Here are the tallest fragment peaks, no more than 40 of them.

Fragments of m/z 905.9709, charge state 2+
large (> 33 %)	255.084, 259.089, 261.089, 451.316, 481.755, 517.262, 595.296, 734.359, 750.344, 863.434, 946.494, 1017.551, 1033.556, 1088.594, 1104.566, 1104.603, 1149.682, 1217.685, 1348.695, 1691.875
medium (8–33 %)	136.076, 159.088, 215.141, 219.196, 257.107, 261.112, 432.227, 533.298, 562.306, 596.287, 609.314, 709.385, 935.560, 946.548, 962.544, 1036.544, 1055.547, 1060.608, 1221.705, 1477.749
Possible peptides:
1) [iTRAQ8plex]-AAN[Deamidated]GDIVAAIM[Oxidation]ELTT 95%
Error: -3.6 ppm | Explained intensity: 19% | Bonds covered: 7 of 14 | Neutral mass: 1809.927 Da | Order taken from the database: A1-N3, G4-D5, I6-A8, I10-M11, L13-T14
Assignments: 562.31 -> b3 | 734.36 -> b5 | 946.49 -> y9-18 | 1017.55 -> b8 | 1088.59 -> b9 | 1348.70 -> b11 | 1477.75 -> b12 | 1691.88 -> b14

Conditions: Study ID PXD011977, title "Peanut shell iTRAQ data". Origin (species): Arachis hypogaea. The protein sample was treated with trypsin for digestion. The mass spectrometer was TripleTOF 5600.